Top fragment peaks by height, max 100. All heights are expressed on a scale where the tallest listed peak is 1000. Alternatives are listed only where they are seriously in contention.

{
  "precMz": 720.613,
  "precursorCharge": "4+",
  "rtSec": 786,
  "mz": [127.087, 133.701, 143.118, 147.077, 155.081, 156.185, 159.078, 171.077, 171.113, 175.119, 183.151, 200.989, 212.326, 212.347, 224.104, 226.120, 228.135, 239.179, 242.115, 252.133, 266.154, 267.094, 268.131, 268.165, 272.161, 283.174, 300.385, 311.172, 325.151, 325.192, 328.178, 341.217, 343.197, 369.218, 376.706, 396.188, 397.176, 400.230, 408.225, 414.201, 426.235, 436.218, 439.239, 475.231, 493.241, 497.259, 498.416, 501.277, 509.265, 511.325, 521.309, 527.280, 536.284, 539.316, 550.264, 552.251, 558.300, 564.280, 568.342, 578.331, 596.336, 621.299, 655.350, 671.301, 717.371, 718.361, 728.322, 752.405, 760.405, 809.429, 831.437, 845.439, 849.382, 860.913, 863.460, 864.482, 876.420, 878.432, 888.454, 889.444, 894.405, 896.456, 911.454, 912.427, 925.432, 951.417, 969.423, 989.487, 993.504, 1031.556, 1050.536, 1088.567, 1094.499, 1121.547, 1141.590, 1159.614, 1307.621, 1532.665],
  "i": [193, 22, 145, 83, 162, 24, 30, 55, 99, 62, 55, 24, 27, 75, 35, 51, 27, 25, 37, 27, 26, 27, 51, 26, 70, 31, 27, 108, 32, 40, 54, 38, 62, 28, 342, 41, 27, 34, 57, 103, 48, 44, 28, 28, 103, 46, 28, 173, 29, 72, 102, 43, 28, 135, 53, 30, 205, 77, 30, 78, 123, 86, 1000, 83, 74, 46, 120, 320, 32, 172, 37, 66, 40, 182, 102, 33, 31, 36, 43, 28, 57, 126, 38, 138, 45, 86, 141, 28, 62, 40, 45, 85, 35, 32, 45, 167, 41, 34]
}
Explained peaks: y(1) at 175.119 | y(5) at 501.277 | y(6) at 558.300 | y(7) at 655.350 | y(7)++ at 328.178 | y(8) at 752.405 | y(8)++ at 376.706 | y(9) at 809.429 | y(10) at 896.456 | y(11) at 993.504 | y(11)++ at 497.259 | y(12) at 1050.536 | y(13) at 1121.547 | y(15) at 1307.621 | y(16)++ at 718.361 | y(19)++ at 860.913 | b(2) at 171.113 | b(3) at 272.161 | b(5) at 426.235 | b(6) at 539.316 | b(7) at 596.336 | b(10) at 863.460 | b(12) at 1031.556 | b(13) at 1088.567 | b(14) at 1159.614 | y(10)-H2O at 878.432 | b(4)-H2O at 311.172 | b(5)-H2O at 408.225 | b(6)-H2O at 521.309 | b(7)-H2O at 578.331 | b(10)-H2O at 845.439 | b(14)-H2O at 1141.590 | a(2) at 143.118 | a(6) at 511.325 | a(7) at 568.342 | GP-CO internal at 127.087 | GP internal at 155.081 | TG internal at 159.078 | P(+15.99)G internal at 171.077 | GPA internal at 226.120 | GAP(+15.99) internal at 242.115 | GPP internal at 252.133 | GPP(+15.99) internal at 268.131 | GPI internal at 268.165 | GPP(+15.99)G internal at 325.151 | GPIG internal at 325.192 | LTGP internal at 369.218 | P(+15.99)GPAG internal at 396.188 | P(+15.99)GDK internal at 414.201 | PP(+15.99)GPA internal at 436.218 | PP(+15.99)GPAG internal at 493.241
Interpretation: GLTGPIGPP(+15.99)GPAGAP(+15.99)GDKGEAGPSGPPGPTGAR
Assignment confidence: 70%
Precursor neutral mass: 2878.423 Da

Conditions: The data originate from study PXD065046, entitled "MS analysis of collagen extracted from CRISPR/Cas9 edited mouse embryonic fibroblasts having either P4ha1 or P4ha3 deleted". Derived from Mus musculus. Medium collagen pepsin-digested, salt-precipitated, trypsin/LysC digested; Easy-nLC1000 C18 15 cm column, 10 min gradient, Q Exactive HF, data-dependent top 6 HCD. Sample conditions: material: purified collagen from cell culture medium. The protease used was trypsin. Recorded with HCD fragmentation (instrument: Q Exactive HF).